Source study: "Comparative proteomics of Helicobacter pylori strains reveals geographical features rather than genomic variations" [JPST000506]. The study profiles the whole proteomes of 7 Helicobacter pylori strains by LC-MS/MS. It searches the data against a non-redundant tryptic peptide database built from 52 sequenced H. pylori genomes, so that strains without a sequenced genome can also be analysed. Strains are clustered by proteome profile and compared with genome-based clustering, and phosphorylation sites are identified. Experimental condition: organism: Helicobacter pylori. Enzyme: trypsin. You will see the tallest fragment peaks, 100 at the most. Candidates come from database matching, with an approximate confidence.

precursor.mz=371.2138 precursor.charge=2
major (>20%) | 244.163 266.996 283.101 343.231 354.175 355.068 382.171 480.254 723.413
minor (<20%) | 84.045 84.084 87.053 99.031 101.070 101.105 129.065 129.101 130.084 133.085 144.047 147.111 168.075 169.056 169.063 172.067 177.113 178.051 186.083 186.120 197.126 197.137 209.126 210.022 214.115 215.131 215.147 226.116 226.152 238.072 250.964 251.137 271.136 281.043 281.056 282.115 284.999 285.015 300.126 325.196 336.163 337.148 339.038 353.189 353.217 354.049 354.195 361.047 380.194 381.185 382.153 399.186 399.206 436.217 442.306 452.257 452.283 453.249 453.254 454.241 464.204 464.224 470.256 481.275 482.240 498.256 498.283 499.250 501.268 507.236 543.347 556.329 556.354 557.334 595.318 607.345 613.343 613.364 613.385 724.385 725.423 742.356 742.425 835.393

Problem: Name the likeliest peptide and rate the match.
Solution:
1. QGNVVPK (very high, 99%)

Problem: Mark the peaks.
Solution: y(2) = 244.16 | y(3) = 343.23 | b(5)-H2O = 480.25 | b(3)-NH3 = 283.10 | b(4)-NH3 = 382.17 | b(4)-H2O = 381.19 | y(2)-H2O = 226.15 | y(1) = 147.11 | y(1)-H2O = 129.10 | y(1)-NH3 = 130.08 | b(3)-H2O = 282.12 | y(4) = 442.31 | y(6) = 613.36 | b(6) = 595.32 | b(4) = 399.21 | y(5) = 556.35 | b(2)-H2O = 168.08 | b(2)-NH3 = 169.06 | b(3) = 300.13 | a(1) = 101.07 | immonium K = 101.11 | immonium Q-NH3 = 84.05

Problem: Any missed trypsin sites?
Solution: It has none.

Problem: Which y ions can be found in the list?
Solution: y1, y2, y3, y4, y5 and y6.